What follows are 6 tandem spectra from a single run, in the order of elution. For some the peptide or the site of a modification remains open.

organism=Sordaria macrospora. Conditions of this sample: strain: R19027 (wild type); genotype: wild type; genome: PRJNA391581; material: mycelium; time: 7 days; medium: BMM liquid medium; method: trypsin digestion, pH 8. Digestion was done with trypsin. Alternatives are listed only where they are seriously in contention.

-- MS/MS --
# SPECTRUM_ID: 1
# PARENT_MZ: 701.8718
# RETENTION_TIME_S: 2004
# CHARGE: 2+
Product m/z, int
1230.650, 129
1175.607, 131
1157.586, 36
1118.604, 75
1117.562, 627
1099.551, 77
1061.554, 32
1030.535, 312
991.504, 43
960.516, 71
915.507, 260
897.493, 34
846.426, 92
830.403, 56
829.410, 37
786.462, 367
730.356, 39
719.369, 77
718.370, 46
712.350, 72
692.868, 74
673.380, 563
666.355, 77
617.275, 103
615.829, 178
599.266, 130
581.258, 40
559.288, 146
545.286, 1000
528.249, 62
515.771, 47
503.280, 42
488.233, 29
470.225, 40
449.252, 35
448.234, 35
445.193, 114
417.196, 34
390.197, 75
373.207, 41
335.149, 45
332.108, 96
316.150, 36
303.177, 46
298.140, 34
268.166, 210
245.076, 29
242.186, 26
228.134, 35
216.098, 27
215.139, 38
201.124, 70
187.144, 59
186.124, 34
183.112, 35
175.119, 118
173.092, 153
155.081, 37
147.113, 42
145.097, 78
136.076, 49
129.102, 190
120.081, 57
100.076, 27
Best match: ATLSDEIKPIC[+57.0215]R 0.99
Modified residues: carbamidomethylation on C11
Intensity explained: 80%
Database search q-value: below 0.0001
Identified fragments: 545.286 is y4 | 1117.562 is y9 | 673.380 is y5 | 786.462 is y6 | 1030.535 is y8 | 915.507 is y7 | 268.166 is b3-H2O | 615.829 is y10 2+ | 173.092 is b2 | 559.288 is y9 2+ | 599.266 is b6-H2O | 1230.650 is y10 | 175.119 is y1 | 445.193 is int(LSDE) | 617.275 is b6 | 332.108 is int(SDE) | 145.097 is a2 | 1099.551 is y9-H2O | 666.355 is y11 2+ | 692.868 is p-H2O 2+ | 712.350 is b7-H2O | 201.124 is int(LS) | 187.144 is int(TL-CO) | 515.771 is y8 2+ | 335.149 is y2 | 373.207 is b4 | 470.225 is b5-H2O | 730.356 is b7 | 215.139 is int(TL) | 155.081 is b2-H2O | 316.150 is int(LSD) | 448.234 is y3 | 449.252 is y7-H2O 2+ | 183.112 is int(LS-H2O) | 897.493 is y7-H2O | 298.140 is int(LSD-H2O) | 417.196 is int(TLSD) | 245.076 is int(DE) | 488.233 is b5 | 242.186 is int(IK)

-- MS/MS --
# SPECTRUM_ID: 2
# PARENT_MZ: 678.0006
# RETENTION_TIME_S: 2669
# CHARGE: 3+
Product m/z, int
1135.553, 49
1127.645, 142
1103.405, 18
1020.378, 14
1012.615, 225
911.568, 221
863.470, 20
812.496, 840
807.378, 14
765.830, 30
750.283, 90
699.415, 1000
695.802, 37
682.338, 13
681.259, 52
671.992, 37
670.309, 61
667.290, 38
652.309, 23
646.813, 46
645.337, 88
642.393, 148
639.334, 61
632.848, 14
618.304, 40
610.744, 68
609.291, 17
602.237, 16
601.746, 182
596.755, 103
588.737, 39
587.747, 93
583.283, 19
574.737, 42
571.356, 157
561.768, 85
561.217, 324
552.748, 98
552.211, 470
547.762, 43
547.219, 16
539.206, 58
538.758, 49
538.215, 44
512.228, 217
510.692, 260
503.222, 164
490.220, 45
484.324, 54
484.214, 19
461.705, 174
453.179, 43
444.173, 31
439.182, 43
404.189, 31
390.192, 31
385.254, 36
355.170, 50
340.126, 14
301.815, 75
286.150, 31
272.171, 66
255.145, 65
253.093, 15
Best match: RES[+79.9663]EVSHDTVLGASVIPR 0.98
Modified residues: phosphorylation on S3
Intensity explained: 82%
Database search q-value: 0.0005
Identified fragments: 699.415 is y7 | 812.496 is y8 | 552.211 is b9-H2O 2+ | 561.217 is b9 2+ | 510.692 is b8 2+ | 1012.615 is y10 | 911.568 is y9 | 512.228 is b9-H3PO4 2+ | 601.746 is b10-H2O 2+ | 461.705 is b8-H3PO4 2+ | 571.356 is y5 | 642.393 is y6 | 1127.645 is y11 | 750.283 is b6-H2O | 645.337 is p-H3PO4 3+ | 610.744 is b10 2+ | 272.171 is y2 | 255.145 is y2-NH3 | 670.309 is b6-H3PO4 | 484.324 is y4 | 681.259 is b5 | 355.170 is b3-H3PO4 | 646.813 is b12-H3PO4 2+ | 453.179 is b7 2+ | 618.304 is b11-H3PO4 2+ | 667.290 is b11 2+ | 695.802 is b12 2+ | 671.992 is p-H2O 3+ | 385.254 is y3 | 444.173 is b7-H2O 2+ | 286.150 is b2 | 404.189 is b7-H3PO4 2+ | 765.830 is b14-H2O 2+ | 484.214 is b4-H3PO4 | 583.283 is b5-H3PO4 | 1103.405 is b9-H2O | 602.237 is b10-NH3 2+ | 253.093 is int(HD) | 340.126 is int(SHD) | 1020.378 is b8 | 632.848 is y12 2+ | 807.378 is b7-H3PO4 | 682.338 is b13-H3PO4 2+

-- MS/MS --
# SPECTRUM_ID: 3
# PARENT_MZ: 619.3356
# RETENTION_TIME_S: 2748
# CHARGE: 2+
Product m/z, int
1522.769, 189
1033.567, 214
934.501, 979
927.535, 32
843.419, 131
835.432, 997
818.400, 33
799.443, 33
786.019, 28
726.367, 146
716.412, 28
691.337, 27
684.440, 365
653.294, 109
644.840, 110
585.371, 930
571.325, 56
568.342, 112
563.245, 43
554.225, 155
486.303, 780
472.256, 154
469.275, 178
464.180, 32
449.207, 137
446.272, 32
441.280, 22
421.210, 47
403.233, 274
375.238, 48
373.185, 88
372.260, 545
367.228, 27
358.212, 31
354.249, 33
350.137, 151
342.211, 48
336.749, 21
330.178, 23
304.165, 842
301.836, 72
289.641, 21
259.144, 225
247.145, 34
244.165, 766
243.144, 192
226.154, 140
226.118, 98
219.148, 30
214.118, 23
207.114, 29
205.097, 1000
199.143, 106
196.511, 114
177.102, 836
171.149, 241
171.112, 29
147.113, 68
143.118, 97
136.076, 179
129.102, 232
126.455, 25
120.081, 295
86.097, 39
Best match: GFVVC[+47.9847]VVNKPK 0.90
Modified residues: trioxidation on C5
Intensity explained: 83%
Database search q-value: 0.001
Identified fragments: 205.097 is b2 | 835.432 is y7 | 934.501 is y8 | 585.371 is y5 | 304.165 is b3 | 177.102 is a2 | 486.303 is y4 | 244.165 is y2 | 372.260 is y3 | 684.440 is y6 | 120.081 is immonium F | 403.233 is b4 | 171.149 is int(VV-CO) | 129.102 is y1-H2O | 1033.567 is y9 | 243.144 is int(NK) | 469.275 is y4-NH3 | 554.225 is b5 | 350.137 is int(VVC[+47.9847]) | 226.154 is y2-H2O | 449.207 is int(VVC[+47.9847]V) | 568.342 is y5-NH3 | 653.294 is b6 | 199.143 is int(VV) | 147.113 is y1 | 375.238 is a4 | 342.211 is int(VNK) | 247.145 is int(FV) | 818.400 is y7-NH3 | 354.249 is y3-H2O | 464.180 is int(C[+47.9847]VVN) | 219.148 is int(FV-CO) | 214.118 is int(VN) | 441.280 is int(VVNK)

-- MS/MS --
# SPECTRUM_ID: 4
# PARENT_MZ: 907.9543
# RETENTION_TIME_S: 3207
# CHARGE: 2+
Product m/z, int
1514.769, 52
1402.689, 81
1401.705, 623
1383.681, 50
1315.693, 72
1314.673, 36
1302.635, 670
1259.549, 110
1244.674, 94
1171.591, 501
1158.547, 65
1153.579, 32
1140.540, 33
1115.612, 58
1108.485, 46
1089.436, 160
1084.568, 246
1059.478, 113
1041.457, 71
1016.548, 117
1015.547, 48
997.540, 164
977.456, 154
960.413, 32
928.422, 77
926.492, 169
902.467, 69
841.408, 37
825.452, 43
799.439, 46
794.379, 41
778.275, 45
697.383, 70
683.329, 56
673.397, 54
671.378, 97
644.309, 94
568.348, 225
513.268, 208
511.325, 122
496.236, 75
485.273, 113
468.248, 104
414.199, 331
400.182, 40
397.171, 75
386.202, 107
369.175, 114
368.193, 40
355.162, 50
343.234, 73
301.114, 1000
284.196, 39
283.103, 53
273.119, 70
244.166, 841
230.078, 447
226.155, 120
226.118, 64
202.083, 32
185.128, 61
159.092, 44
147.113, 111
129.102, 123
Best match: NN[+0.9840]AIVMSSATQEGPAVPK 0.90 / N[+0.9840]NAIVMSSATQEGPAVPK 0.10
Modified residues: deamidation on N2
Intensity explained: 76%
Identified fragments under the best match: 301.114 is b3 | 244.166 is y2 | 1302.635 is y13 | 1401.705 is y14 | 1171.591 is y12 | 230.078 is b2 | 414.199 is b4 | 1084.568 is y11 | 568.348 is y6 | 513.268 is b5 | 926.492 is y9 | 997.540 is y10 | 129.102 is y1-H2O | 511.325 is y5 | 226.155 is y2-H2O | 485.273 is a5 | 147.113 is y1 | 386.202 is a4 | 644.309 is b6 | 496.236 is b5-NH3 | 397.171 is b4-NH3 | 343.234 is y3 | 697.383 is y7 | 273.119 is a3 | 226.118 is int(GPA) | 185.128 is int(AI) | 283.103 is b3-H2O | 1383.681 is y14-H2O | 355.162 is int(EGPA) | 825.452 is y8 | 284.196 is int(AIV) | 1153.579 is y12-H2O | 202.083 is a2

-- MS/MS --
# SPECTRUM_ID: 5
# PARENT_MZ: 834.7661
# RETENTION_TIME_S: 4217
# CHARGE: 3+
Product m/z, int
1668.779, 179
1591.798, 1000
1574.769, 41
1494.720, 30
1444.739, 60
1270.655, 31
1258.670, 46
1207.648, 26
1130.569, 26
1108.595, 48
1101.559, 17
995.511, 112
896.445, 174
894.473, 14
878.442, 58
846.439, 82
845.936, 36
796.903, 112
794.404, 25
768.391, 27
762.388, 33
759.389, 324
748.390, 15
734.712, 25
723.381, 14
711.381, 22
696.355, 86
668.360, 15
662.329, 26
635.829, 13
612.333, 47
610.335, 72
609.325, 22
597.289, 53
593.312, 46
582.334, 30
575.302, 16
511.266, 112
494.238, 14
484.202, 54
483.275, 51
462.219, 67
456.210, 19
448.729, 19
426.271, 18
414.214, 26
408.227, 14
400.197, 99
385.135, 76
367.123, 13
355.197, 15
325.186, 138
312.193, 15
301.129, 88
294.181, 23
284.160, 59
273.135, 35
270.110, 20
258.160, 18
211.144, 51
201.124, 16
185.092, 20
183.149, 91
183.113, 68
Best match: VTTPINWVPGDDVIVHPSIKGEE 0.99
Modified residues: none
Intensity explained: 76%
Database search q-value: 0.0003
Identified fragments: 1591.798 is y15 | 759.389 is y7 | 896.445 is y8 | 325.186 is int(PIN) | 511.266 is int(PINW) | 995.511 is y9 | 400.197 is int(NWV) | 183.149 is int(PI-CO) | 301.129 is int(NW) | 385.135 is int(PGDD) | 610.335 is int(PINWV) | 183.113 is b2-H2O | 462.219 is y4 | 284.160 is b3-H2O | 878.442 is y8-H2O | 484.202 is int(PGDDV) | 597.289 is int(PGDDVI) | 211.144 is int(PI) | 1108.595 is y10 | 612.333 is int(PSIKGE) | 1574.769 is y15-NH3 | 845.936 is y16 2+ | 273.135 is int(NW-CO) | 1494.720 is y14 | 414.214 is int(INW) | 1207.648 is y11 | 662.329 is y6 | 794.404 is b7-H2O | 294.181 is int(TPI-H2O) | 609.325 is b6-NH3 | 270.110 is int(PGD) | 185.092 is int(PS) | 448.729 is y8 2+ | 426.271 is int(PSIK) | 575.302 is y5 | 201.124 is b2 | 312.193 is int(TPI) | 894.473 is b8-NH3

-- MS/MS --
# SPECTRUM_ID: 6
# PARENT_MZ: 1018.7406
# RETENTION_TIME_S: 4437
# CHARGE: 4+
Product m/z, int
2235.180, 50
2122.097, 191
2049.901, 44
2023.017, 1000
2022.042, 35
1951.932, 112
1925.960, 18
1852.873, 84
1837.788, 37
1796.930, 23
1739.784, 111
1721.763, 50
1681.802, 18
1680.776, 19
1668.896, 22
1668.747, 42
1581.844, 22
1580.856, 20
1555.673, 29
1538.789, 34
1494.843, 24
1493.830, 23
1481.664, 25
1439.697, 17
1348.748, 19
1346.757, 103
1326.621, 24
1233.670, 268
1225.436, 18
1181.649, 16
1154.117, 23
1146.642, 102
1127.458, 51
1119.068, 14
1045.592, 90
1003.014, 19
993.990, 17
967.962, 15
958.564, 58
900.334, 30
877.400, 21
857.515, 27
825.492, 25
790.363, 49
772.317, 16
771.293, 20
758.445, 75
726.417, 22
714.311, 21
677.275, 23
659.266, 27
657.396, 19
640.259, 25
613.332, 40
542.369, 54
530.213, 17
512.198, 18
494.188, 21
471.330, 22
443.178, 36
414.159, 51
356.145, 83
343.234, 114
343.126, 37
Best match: ASDAS[+79.9663]PEMEQVKGNELAIVPEESSFLSTSTVTDAKPVK 0.80 / AS[+79.9663]DASPEMEQVKGNELAIVPEESSFLSTSTVTDAKPVK 0.10
Identified fragments under the best match: 2023.017 is y19 | 1233.670 is y12 | 2122.097 is y20 | 343.234 is y3 | 1951.932 is b19-H3PO4 | 1739.784 is b17-H3PO4 | 1346.757 is y13 | 1146.642 is y11 | 1045.592 is y10 | 1852.873 is b18-H3PO4 | 356.145 is int(PEE) | 758.445 is y7 | 958.564 is y9 | 542.369 is y5 | 414.159 is b5-H3PO4 | 1127.458 is b11-H3PO4 | 2235.180 is y21 | 2049.901 is b19 | 1668.747 is b16-H3PO4 | 1837.788 is b17 | 443.178 is int(PEES) | 900.334 is b9-H3PO4 | 1555.673 is b15-H3PO4 | 857.515 is y8 | 640.259 is b7-H3PO4 | 1494.843 is y14 iso1 | 677.275 is b12 2+ | 1493.830 is y14 | 1796.930 is y17 | 471.330 is y4 | 714.311 is int(PEMEQV) | 1580.856 is y15 | 771.293 is b8-H3PO4 | 657.396 is y6 | 1003.014 is y19-H2O 2+ | 1225.436 is b11 | 1925.960 is y18 | 530.213 is int(PEESS)